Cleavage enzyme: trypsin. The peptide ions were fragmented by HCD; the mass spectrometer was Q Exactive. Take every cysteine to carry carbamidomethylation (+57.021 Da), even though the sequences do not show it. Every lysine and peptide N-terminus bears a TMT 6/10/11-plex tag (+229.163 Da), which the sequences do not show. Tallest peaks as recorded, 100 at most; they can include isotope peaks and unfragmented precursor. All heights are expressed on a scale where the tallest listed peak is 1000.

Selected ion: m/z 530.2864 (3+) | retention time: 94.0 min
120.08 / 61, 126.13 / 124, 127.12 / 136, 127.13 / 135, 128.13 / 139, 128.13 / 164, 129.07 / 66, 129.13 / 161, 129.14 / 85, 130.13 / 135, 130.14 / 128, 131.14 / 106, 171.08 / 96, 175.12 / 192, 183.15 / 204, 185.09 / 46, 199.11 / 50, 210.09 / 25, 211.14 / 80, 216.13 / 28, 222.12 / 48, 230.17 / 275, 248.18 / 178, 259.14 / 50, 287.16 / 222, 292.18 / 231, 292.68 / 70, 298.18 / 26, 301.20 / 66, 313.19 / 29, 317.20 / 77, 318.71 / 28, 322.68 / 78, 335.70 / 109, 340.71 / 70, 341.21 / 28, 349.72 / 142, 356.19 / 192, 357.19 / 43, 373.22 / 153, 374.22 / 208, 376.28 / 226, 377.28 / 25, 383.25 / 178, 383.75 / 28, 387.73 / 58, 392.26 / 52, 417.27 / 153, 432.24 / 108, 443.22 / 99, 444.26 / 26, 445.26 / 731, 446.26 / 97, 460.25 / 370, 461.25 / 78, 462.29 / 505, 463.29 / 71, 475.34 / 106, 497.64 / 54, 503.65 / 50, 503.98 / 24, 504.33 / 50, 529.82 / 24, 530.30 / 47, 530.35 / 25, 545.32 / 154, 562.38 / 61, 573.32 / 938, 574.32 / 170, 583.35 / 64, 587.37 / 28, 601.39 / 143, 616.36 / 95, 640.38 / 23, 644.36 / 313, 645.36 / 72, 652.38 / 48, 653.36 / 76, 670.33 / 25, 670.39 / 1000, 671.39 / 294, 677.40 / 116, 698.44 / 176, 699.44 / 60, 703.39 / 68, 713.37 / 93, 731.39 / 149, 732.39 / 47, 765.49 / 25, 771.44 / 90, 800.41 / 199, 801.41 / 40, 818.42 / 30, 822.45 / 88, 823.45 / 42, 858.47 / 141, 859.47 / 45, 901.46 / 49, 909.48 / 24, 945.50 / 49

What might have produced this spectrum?
SGAQASSTPLSPTR
Chance of being right: 99%

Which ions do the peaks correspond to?
* 175.12 = y(1)
* 373.22 = y(3)
* 460.25 = y(4)
* 670.39 = y(6)
* 335.70 = y(6) 2+
* 771.44 = y(7)
* 858.47 = y(8)
* 945.50 = y(9)
* 317.20 = b(1)
* 374.22 = b(2)
* 445.26 = b(3)
* 573.32 = b(4)
* 644.36 = b(5)
* 731.39 = b(6)
* 818.42 = b(7)
* 259.14 = y(2)-NH3
* 356.19 = y(3)-NH3
* 443.22 = y(4)-NH3
* 652.38 = y(6)-H2O
* 653.36 = y(6)-NH3
* 713.37 = b(6)-H2O
* 800.41 = b(7)-H2O
* 901.46 = b(8)-H2O
* 417.27 = a(3)
* 545.32 = a(4)
* 616.36 = a(5)
* 703.39 = a(6)
* 129.07 = int. GA
* 183.15 = int. PL-CO
* 185.09 = int. SP
* 199.11 = int. TP
* 211.14 = int. PL
* 298.18 = int. PLS
* 230.17 = intact tag
* 126.13 = reporter
* 127.12 = reporter
* 127.13 = reporter
* 128.13 = reporter
* 128.13 = reporter
* 129.13 = reporter
* 129.14 = reporter
* 130.13 = reporter
* 130.14 = reporter
* 131.14 = reporter
* 357.19 = y(3)-NH3 13C
* 446.26 = b(3) 13C
* 461.25 = y(4) 13C
* 574.32 = b(4) 13C
* 645.36 = b(5) 13C
* 671.39 = y(6) 13C
* 732.39 = b(6) 13C
* 859.47 = y(8) 13C

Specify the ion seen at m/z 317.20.
Peak m/z 317.20 -> b(1): the first residue (S), charge 1+.